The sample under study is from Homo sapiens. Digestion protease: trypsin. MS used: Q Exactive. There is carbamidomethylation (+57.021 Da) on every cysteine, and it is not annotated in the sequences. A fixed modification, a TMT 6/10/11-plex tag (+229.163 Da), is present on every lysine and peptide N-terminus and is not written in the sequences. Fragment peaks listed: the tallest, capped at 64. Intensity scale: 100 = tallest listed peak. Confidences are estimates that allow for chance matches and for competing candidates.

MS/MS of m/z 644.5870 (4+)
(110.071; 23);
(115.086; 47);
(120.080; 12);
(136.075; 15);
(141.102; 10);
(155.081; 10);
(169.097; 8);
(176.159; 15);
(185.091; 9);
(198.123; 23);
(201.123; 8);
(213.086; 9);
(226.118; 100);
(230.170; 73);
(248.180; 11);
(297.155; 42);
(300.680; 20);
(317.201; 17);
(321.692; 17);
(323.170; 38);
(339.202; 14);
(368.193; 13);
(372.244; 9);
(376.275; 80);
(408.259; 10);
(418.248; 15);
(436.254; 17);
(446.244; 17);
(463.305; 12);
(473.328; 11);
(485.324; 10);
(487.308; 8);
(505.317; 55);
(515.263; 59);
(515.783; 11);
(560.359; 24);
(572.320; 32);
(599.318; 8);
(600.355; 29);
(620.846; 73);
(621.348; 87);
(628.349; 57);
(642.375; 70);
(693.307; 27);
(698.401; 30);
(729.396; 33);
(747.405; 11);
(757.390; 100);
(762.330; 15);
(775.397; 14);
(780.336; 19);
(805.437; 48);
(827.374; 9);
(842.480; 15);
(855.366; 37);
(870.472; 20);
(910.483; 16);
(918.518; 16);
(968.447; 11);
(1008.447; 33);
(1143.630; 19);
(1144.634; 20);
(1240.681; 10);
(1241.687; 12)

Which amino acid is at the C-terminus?
Lysine, symbol K.

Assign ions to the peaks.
{"110.071": "imm H", "136.075": "imm Y", "141.102": "internal AP-CO", "169.097": "internal AP", "198.123": "internal PQ-CO", "226.118": "internal PQ", "230.170": "cleaved tag", "297.155": "internal PQA", "317.201": "b1", "321.692": "y3++", "323.170": "internal PPQ", "339.202": "internal LPQ", "368.193": "internal PQAA", "376.275": "y1", "418.248": "a2", "436.254": "internal PPQI", "446.244": "b2", "487.308": "y2-H2O", "505.317": "y2", "515.263": "b3-H3PO4", "572.320": "y7++", "599.318": "internal PPQIY", "620.846": "y8++", "621.348": "y8++ iso1", "628.349": "b4-H3PO4", "642.375": "y3", "747.405": "y11-NH3++", "757.390": "b5-H3PO4", "805.437": "y4", "827.374": "a5", "855.366": "b5", "870.472": "b6-H3PO4", "918.518": "y5", "968.447": "b6", "1143.630": "y7", "1144.634": "y7 iso1", "1240.681": "y8", "1241.687": "y8 iso1"}

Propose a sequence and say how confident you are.
#1 SES(ph)LELPQAAPPQIYHEK [0.99]

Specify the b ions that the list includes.
b1, b2, b5 and b6.

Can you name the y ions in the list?
y1, y2, y3, y4, y5, y7 and y8.